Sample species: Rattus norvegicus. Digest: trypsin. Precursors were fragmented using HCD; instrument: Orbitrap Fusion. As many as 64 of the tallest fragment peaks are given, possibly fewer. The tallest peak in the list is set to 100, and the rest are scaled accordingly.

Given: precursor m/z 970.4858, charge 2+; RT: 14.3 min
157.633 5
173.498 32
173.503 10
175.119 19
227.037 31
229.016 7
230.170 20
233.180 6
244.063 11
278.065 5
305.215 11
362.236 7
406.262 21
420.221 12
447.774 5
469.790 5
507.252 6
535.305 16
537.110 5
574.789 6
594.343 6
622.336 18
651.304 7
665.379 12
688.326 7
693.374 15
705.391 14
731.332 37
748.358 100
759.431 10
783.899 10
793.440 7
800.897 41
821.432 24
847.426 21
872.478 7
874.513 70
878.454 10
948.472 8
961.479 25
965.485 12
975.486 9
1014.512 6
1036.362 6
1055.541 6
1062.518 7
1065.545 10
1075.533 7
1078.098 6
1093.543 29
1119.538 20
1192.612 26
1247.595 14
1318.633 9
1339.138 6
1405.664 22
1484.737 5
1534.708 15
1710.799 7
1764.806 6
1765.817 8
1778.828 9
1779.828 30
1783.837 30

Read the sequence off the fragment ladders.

For precursor m/z 970.4858 and charge 2+: neutral mass 1938.957 Da.

The y series goes from the C-terminus, and its starting value is water plus a proton (19.018):
y1 175.119: +156.101 = R
y 420.221: +245.102 = a gap (could be M + N, in either order)
y 507.252: +87.031 = S
y 651.304: +144.052 = a gap (could be G + S, in either order)
y 748.358: +97.054 = P
y 847.426: +99.068 = V
y 975.486: +128.060 = Q
y 1062.518: +87.032 = S
y 1119.538: +57.020 = G
y 1247.595: +128.057 = Q
y 1318.633: +71.038 = A
y 1405.664: +87.031 = S
y 1534.708: +129.044 = E
From the last y ion to the intact peptide (MH+): 405.26 = T with the terminal +304.21

b series | from N-terminus | start H+ (1.007):
b1 406.262: +405.255 = T with the terminal +304.21
b2 535.305: +129.043 = E
b3 622.336: +87.031 = S
b4 693.374: +71.038 = A
b5 821.432: +128.058 = Q
b6 878.454: +57.022 = G
b7 965.485: +87.031 = S
b8 1093.543: +128.058 = Q
b9 1192.612: +99.069 = V

That gives (tmtpro)-TESAQGSQVP{144.052}S{245.102}R; these steps do not settle the rest.

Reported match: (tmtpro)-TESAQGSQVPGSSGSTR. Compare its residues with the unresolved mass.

GS accounts for the 144.052 gap (calc. 144.053).
GST accounts for the 245.102 gap (calc. 245.101).
The peptide's calculated mass is 1938.957 Da.

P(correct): 0.99
Peak annotations:
* 175.119 = y1 +R
* 420.221 = y4 +GST
* 507.252 = y5 +S
* 651.304 = y7 +GS
* 748.358 = y8 +P
* 847.426 = y9 +V
* 975.486 = y10 +Q
* 1062.518 = y11 +S
* 1119.538 = y12 +G
* 1247.595 = y13 +Q
* 1318.633 = y14 +A
* 1405.664 = y15 +S
* 1534.708 = y16 +E
* 406.262 = b1 +(tmtpro)-T
* 535.305 = b2 +E
* 622.336 = b3 +S
* 693.374 = b4 +A
* 821.432 = b5 +Q
* 878.454 = b6 +G
* 965.485 = b7 +S
* 1093.543 = b8 +Q
* 1192.612 = b9 +V
* 731.332 = y8-NH3
* 1075.533 = b8-H2O
* 594.343 = a3
* 665.379 = a4
* 793.440 = a5
* 1065.545 = a8
* 961.479 = precursor-H2O++
* 305.215 = whole tag